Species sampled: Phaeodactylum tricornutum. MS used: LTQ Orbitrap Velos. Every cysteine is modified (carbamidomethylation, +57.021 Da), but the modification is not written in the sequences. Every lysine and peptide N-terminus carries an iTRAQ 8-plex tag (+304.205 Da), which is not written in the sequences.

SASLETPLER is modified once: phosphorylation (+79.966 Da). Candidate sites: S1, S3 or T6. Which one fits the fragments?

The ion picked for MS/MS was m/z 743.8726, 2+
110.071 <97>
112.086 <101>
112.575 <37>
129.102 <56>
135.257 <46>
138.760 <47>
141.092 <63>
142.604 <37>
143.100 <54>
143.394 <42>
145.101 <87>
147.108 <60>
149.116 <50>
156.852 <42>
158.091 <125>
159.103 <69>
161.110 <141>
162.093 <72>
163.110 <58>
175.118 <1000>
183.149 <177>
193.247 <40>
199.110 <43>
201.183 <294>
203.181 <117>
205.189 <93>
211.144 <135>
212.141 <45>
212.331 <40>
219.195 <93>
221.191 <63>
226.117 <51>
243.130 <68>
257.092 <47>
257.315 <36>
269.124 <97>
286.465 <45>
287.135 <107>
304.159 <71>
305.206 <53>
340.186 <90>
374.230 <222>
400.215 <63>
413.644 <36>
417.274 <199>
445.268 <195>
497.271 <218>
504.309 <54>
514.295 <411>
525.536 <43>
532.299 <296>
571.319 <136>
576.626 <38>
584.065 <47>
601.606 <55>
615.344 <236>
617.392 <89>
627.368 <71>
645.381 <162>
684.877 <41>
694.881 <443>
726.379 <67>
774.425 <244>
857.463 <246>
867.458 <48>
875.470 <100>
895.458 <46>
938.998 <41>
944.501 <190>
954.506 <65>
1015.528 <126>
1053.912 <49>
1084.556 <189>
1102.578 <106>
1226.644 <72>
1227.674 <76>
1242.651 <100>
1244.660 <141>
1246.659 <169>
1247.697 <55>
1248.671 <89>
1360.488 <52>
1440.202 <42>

The observation of y8 at 944.501 and y9 at 1015.528 is consistent with S1 and inconsistent with S3. On the basis of y5 at 615.344, y7 at 857.463 and y8 at 944.501, the site that fits is S1, not T6. The modification sits at S1, so the peptide is S[+79.9663]ASLETPLER.

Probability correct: 99%
Fragment annotation: 175.118 = y1; 304.159 = y2; 514.295 = y4; 615.344 = y5; 857.463 = y7; 944.501 = y8; 1015.528 = y9; 158.091 = y1-NH3; 287.135 = y2-NH3; 400.215 = y3-NH3; 497.271 = y4-NH3; 726.379 = y6-H2O; 445.268 = b2-H3PO4; 532.299 = b3-H3PO4; 645.381 = b4-H3PO4; 774.425 = b5-H3PO4; 875.470 = b6-H3PO4; 694.881 = precursor-H3PO4++; 183.149 = internal-PL-CO; 199.110 = internal-TP; 211.144 = internal-PL; 243.130 = internal-LE; 340.186 = internal-PLE; 112.086 = R-NH3 immonium; 305.206 = tag ion